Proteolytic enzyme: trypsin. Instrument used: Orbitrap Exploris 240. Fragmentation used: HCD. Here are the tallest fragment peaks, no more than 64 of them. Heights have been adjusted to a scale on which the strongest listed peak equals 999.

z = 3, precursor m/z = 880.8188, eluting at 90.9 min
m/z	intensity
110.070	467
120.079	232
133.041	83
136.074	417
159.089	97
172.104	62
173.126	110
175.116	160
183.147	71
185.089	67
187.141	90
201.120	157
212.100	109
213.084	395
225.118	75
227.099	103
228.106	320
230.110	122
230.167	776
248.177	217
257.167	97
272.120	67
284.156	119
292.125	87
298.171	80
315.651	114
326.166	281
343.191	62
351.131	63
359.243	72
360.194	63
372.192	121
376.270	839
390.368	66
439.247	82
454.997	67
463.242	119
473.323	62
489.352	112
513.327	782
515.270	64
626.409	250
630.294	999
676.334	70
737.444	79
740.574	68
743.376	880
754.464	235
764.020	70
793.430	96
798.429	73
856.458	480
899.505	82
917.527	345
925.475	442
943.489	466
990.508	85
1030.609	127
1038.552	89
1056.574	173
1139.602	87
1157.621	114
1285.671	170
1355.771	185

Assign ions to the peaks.
110.070 imm. H, 136.074 imm. Y, 173.126 LS-CO internal, 185.089 PD-CO internal, 201.120 LS internal, 212.100 TQ-H2O internal, 213.084 PD internal, 230.110 TQ internal, 230.167 whole tag, 257.167 y2++, 292.125 YQ internal, 326.166 PDI internal, 343.191 ITQ internal, 359.243 y1-NH3, 376.270 y1, 439.247 PDII internal, 513.327 y2, 515.270 b3, 626.409 y3, 630.294 b4, 737.444 y4-NH3, 743.376 b5, 754.464 y4, 856.458 b6, 917.527 y5, 925.475 b7-H2O, 943.489 b7, 1030.609 y6, 1038.552 b8-H2O, 1056.574 b8, 1139.602 b9-H2O, 1157.621 b9, 1285.671 b10, 1355.771 y9

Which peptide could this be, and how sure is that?
* [+229.1629]-GNNDILSITQPDIIYQIHK[+229.1629] (0.99)